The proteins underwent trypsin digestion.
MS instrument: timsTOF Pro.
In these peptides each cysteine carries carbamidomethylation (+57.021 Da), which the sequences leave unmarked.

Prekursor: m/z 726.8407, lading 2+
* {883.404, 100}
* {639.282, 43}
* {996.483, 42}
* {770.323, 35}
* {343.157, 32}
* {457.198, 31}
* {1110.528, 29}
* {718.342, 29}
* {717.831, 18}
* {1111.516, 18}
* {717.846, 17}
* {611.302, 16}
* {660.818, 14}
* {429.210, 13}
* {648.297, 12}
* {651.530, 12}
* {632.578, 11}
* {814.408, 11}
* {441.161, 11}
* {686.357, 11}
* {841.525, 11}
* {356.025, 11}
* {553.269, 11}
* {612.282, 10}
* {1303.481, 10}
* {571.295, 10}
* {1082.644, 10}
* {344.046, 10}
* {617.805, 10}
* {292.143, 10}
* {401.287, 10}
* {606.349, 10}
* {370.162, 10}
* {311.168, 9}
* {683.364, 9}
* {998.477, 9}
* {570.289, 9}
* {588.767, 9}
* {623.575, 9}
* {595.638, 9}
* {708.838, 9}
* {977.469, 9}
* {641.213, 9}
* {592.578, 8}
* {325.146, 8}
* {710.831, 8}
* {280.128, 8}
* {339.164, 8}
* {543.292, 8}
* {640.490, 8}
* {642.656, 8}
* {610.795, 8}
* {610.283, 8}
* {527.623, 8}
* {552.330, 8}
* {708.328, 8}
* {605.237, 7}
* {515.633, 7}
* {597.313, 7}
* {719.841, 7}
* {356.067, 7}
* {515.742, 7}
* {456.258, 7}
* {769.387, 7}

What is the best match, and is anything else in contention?
DVQNILMYWDR
Assignment confidence: 99%
Runners-up: none in contention

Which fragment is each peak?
{"639.282": "y4", "770.323": "y5", "883.404": "y6", "996.483": "y7", "1110.528": "y8", "343.157": "b3", "457.198": "b4", "570.289": "b5", "683.364": "b6", "814.408": "b7", "977.469": "b8", "610.795": "y9-H2O 2+", "660.818": "y10-NH3 2+", "325.146": "b3-H2O", "717.846": "p-H2O 2+", "718.342": "p-NH3 2+"}

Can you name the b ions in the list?
b3, b4, b5, b6, b7 and b8.

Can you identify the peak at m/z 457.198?
The peak at m/z 457.198 is the ion b4, which here means the first 4 residues (DVQN), charge 1+.

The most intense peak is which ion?
m/z 883.404 corresponds to y6, i.e. the last 6 residues (LMYWDR), charge 1+.